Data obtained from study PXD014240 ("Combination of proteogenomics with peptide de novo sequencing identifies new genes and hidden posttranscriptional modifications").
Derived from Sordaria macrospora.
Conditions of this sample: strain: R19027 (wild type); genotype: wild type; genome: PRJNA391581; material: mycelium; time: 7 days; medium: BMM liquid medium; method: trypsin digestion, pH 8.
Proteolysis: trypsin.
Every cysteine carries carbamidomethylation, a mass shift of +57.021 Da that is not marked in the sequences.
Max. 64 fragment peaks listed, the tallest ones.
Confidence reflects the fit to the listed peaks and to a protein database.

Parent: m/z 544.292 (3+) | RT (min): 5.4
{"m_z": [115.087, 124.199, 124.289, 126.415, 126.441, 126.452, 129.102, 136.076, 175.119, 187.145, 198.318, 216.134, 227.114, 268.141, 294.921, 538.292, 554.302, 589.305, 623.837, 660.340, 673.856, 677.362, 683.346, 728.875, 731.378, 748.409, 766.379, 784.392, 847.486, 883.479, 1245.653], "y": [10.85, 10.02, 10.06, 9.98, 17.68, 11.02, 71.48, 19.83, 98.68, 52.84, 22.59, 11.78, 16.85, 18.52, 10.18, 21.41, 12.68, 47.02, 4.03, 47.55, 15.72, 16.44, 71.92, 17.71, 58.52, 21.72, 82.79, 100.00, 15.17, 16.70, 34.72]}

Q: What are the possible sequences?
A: QRTPAETVAASSTRR - 0.99

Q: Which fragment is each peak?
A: 784.392: b7; 175.119: y1; 766.379: b7-H2O; 683.346: b6; 731.378: y7-NH3; 660.340: y6-NH3; 589.305: y5-NH3; 1245.653: y12; 748.409: y7; 538.292: p-H2O 3+; 268.141: b2-NH3; 728.875: b14 2+; 883.479: b8; 677.362: y6; 673.856: y13 2+; 847.486: y8; 554.302: b5

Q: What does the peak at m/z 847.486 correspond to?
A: That peak, m/z 847.486, is y8: the last 8 residues (VAASSTRR), charge 1+.

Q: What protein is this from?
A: General negative regulator of transcription subunit (SMACR_06280, A0A8S9A038), residues 272 to 286.

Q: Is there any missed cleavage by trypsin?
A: No cut occurred after R2 and R14, so the count is 2.